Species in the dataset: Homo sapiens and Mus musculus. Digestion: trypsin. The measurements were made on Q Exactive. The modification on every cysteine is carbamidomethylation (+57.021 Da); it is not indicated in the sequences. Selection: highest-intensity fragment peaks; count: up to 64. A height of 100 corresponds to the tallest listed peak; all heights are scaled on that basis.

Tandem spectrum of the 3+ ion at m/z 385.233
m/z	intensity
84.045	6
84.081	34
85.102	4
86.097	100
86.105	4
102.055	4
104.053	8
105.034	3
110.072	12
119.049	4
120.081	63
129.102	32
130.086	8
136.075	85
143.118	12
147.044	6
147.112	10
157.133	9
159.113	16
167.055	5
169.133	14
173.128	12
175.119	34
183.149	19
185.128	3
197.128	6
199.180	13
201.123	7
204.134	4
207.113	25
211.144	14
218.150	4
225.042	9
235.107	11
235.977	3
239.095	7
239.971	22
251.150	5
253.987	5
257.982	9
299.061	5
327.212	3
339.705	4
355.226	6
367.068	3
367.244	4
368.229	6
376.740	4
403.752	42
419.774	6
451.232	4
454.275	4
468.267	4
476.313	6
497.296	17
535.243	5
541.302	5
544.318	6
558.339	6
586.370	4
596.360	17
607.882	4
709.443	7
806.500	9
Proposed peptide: YALPLVGHRK
Match confidence: firm, 99%
Alternatives: nothing close
Modifications: none | Elemental formula: C54H88N16O12 | Bonds covered: 6 of 9 | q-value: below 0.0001 | Protein: Protein disulfide-isomerase A4 (PDIA4, P13667) | Position in protein: 392-401 | Protein's organism: Homo sapiens | Precursor neutral mass: 1152.677 Da
Fragment ions:
- 84.08: imm(K-NH3)
- 86.10: imm(L/I)
- 110.07: imm(H)
- 129.10: y1-H2O
- 130.09: y1-NH3
- 136.08: imm(Y)
- 147.11: y1
- 157.13: int AL-CO
- 183.15: int LP-CO
- 185.13: int AL
- 207.11: a2
- 211.14: int LP
- 235.11: b2
- 355.23: y6²⁺
- 403.75: y7²⁺
- 497.30: y4
- 596.36: y5
- 709.44: y6
- 806.50: y7